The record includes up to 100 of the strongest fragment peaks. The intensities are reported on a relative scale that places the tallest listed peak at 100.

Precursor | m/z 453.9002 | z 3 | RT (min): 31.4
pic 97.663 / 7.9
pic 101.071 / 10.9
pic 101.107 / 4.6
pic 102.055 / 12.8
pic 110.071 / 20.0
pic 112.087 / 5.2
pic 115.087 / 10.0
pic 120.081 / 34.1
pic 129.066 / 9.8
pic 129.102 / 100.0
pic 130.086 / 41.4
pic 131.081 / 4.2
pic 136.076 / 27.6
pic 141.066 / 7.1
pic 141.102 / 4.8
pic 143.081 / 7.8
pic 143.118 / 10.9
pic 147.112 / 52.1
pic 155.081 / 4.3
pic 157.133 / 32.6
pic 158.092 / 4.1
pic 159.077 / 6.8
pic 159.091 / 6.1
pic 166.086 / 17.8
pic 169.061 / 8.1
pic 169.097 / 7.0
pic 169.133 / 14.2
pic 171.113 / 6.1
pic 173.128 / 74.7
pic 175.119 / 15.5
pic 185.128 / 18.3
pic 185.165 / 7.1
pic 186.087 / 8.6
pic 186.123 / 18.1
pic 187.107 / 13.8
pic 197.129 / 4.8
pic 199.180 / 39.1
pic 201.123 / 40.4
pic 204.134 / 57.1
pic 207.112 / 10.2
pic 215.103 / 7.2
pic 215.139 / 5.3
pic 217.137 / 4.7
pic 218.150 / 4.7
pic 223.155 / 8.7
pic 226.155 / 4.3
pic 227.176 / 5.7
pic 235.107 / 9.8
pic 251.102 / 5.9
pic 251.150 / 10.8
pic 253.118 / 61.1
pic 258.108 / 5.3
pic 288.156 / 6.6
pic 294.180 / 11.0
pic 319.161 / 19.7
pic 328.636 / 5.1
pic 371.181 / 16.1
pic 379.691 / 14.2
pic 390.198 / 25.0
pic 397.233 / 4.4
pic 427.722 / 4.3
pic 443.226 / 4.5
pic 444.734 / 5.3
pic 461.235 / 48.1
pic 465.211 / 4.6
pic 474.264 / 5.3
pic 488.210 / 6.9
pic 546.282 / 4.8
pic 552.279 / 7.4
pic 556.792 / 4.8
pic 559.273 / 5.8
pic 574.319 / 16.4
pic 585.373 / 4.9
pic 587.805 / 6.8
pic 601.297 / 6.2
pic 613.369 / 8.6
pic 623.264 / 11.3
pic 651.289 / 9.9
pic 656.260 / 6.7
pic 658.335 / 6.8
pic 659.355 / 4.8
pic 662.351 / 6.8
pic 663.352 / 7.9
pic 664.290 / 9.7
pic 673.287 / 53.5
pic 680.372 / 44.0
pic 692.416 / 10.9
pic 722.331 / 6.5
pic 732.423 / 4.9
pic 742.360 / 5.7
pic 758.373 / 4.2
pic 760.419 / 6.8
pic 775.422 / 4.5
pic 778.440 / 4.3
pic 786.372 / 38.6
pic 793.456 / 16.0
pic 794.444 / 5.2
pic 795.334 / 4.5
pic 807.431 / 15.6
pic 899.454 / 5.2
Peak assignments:
147.112 → y1 +K
204.134 → y2 +G
319.161 → y3 +N(+0.98)
390.198 → y4 +A
461.235 → y5 +A
574.319 → y6 +L
587.805 → y11²⁺
186.087 → b2 +GQ
673.287 → b6
786.372 → b7 +L
899.454 → b8 +L
129.102 → y1-H2O
130.086 → y1-NH3
186.123 → y2-H2O
187.107 → y2-NH3
169.061 → b2-NH3
656.260 → b6-NH3
328.636 → b6-NH3²⁺
158.092 → a2
758.373 → a7
258.108 → int. AAN(+0.98)
488.210 → int. ERSD
101.071 → immonium Q
101.107 → immonium K
102.055 → immonium E
112.087 → immonium R-NH3
Assignment: GQERSDLLAAN(+0.98)GK (confidence 0.99)
Monoisotopic mass: 1358.6790 Da | Explained intensity: 40% | Cleavages seen: 8 of 12 | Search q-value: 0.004 | Observed mass: 1358.679 Da

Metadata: Sample conditions: organism: Homo sapiens; material: dental calculus (archaeological). The digesting enzyme was trypsin. These are HCD spectra acquired on Q Exactive Plus.